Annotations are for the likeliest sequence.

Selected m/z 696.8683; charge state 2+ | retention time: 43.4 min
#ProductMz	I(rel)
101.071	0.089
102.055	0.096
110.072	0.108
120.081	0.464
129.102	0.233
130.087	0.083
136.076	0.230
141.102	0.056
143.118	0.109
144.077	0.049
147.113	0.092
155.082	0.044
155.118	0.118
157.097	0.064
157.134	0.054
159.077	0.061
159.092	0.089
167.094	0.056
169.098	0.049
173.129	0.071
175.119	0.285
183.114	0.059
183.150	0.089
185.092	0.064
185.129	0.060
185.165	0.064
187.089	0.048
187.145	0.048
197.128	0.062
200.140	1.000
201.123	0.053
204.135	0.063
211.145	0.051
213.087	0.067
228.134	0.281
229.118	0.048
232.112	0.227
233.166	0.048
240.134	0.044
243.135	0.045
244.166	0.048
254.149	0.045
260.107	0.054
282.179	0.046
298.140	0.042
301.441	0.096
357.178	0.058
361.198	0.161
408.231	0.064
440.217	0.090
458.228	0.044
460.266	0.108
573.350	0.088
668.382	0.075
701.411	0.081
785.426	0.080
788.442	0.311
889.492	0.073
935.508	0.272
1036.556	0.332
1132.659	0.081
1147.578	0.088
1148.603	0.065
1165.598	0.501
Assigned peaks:
y1 +R 175.119
y2 +W 361.198
y3 +V 460.266
y4 +L 573.350
y5 +Q 701.411
y6 +S 788.442
y7 +F 935.508
y8 +T 1036.556
y9 +E 1165.598
b2 +[+57.0215]-GL 228.134
b3 +E 357.178
b4 +T 458.228
y9-H2O 1147.578
b4-H2O 440.217
a2 200.140
internal-LE 243.135
Q immonium 101.071
E immonium 102.055
F immonium 120.081
W immonium 159.092
Proposed peptide: [+57.0215]-GLETFSQLVWR (likely)

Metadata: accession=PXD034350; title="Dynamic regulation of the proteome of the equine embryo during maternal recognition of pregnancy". Sample source (organism): Equus caballus. Sample conditions: material: embryo (conceptus). Digestion of the proteins employed trypsin. The instrument was Q Exactive HF, and the fragmentation method was HCD.